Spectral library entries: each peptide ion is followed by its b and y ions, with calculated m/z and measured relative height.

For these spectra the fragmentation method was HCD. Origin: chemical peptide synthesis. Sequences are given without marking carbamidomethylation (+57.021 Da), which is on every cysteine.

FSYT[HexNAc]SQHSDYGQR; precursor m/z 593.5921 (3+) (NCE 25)
175.1190 | 17 y1,
235.1077 | 44 b2,
360.1990 | 22 y3,
398.1711 | 4 b3,
431.6937 | 10 y7 2+,
495.7230 | 4 y8 2+,
523.2623 | 100 y4,
539.2390 | 33 y9 2+,
638.2892 | 24 y5,
725.3213 | 69 y6,
772.8342 | 8 y11 2+,
816.3502 | 3 y12 2+,
862.3802 | 85 y7,
990.4388 | 26 y8,
1054.4476 | 24 b7,
1077.4708 | 47 y9

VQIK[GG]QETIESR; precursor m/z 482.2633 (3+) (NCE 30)
175.1190 | 18 y1,
228.1343 | 100 b2,
252.6425 | 7 y4 2+,
262.1510 | 58 y2,
292.1818 | 7 b4 2+,
303.1663 | 3 y5 2+,
341.2183 | 13 b3,
391.1936 | 95 y3,
420.7323 | 2 b6 2+,
431.7169 | 1 y7 2+,
471.2562 | 3 b7 2+,
504.2776 | 82 y4,
552.7858 | 46 y8 2+,
583.3562 | 4 b4,
592.3195 | 17 b9 2+,
605.3253 | 93 y5,
609.3279 | 52 y9 2+,
673.3572 | 3 y10 2+,
711.4148 | 4 b5,
734.3679 | 57 y6,
840.4574 | 3 b6,
862.4265 | 55 y7,
941.5051 | 3 b7,
1104.5643 | 6 y8

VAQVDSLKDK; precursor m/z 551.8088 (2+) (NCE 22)
147.1128 | 9 y1,
171.1128 | 27 b2,
262.1397 | 11 y2,
299.1714 | 41 b3,
390.2347 | 5 y3,
398.2398 | 11 b4,
466.7560 | 100 y8 2+,
502.2746 | 67 y9 2+,
503.3188 | 2 y4,
513.2667 | 11 b5,
590.3508 | 19 y5,
705.3777 | 40 y6,
713.3828 | 5 b7,
804.4462 | 48 y7,
841.4778 | 3 b8,
932.5048 | 31 y8,
956.5048 | 12 b9